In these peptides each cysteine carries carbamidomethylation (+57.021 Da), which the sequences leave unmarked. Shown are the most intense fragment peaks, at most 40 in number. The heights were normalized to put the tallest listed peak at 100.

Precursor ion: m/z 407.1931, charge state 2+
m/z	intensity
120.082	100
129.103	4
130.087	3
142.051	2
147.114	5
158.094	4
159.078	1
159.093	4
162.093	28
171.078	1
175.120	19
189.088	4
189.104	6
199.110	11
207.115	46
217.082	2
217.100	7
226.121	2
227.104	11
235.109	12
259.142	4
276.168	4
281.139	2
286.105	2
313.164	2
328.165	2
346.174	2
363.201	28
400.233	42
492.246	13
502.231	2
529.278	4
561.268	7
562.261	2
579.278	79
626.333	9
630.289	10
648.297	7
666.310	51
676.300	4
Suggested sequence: FSSESTR 99%
Chemical formula: C33H52N10O14
Calculated mass: 812.3664 Da
Mass error: +6.4 ppm
Bonds covered: 6 of 6
Organism: Homo sapiens
Order taken from the database: none
Ions assigned: Imm-F = 120.082 | y5 = 579.278 | y6 = 666.310 | a2 = 207.115 | y3 = 363.201 | y1 = 175.120 | y4 = 492.246 | b2 = 235.109 | b2-18 = 217.100 | y6-18 = 648.297 | y5-18 = 561.268 | y2-17 = 259.142 | y2 = 276.168 | y1-17 = 158.094 | internal-ST = 189.088 | y5-18^2 = 281.139 | y3-17 = 346.174 | internal-SE = 217.082 | internal-ST-18 = 171.078

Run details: This sample is of Homo sapiens origin. Peptides were produced with trypsin as the protease. For these spectra the fragmentation method was HCD.